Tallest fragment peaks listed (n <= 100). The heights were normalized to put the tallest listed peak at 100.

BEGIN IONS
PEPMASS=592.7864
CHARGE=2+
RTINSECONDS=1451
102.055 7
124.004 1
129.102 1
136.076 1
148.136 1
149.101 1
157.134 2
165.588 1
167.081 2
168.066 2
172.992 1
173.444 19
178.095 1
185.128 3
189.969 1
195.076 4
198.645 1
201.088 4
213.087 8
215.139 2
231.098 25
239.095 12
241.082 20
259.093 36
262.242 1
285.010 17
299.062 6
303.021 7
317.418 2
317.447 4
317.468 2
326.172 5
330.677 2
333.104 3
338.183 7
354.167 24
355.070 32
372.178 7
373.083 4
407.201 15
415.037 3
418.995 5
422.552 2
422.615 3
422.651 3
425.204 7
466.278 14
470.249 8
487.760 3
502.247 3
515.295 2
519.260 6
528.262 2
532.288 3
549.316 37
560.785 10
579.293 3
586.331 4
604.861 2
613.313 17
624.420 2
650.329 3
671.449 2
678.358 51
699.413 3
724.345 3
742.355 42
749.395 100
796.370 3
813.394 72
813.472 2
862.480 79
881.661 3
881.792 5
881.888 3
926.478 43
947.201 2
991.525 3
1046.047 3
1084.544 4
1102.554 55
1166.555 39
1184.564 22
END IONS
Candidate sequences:
  EELAEM(+15.99)KRY (near certain)
Modified residues: oxidation on M6
Molecular formula: C50H81N13O18S
Calculated monoisotopic mass: 1183.5543 Da
Error: +3.3 ppm
Explained intensity: 67%
Backbone bonds with an ion: 8 of 8
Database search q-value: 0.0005
From protein: Ankycorbin (RAI14, Q9P0K7)
Residues: 861-869
Observed mass: 1183.558 Da
Order not shown by the fragments: none
Fragment matches:
ion	m/z
y6-CH4SO	749.395
y7-CH4SO	862.480
y6	813.394
y5-CH4SO	678.358
y7	926.478
y5	742.355
y4-CH4SO	549.316
b2	259.093
a2	231.098
b3-H2O	354.167
p	1184.564
b2-H2O	241.082
y4	613.313
y6²⁺	407.201
y3	466.278
p-CH4SO²⁺	560.785
y2	338.183
b4-H2O	425.204
b3	372.178
a1	102.055
y8-H2O²⁺	519.260
y6-NH3	796.370
b8²⁺	502.247
y8-CH4SO	991.525
y5-H2O	724.345
y8²⁺	528.262
immonium Y	136.076

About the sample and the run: The sample originates from Homo sapiens. Measurement was carried out with no protease digestion. MS used: Orbitrap Fusion.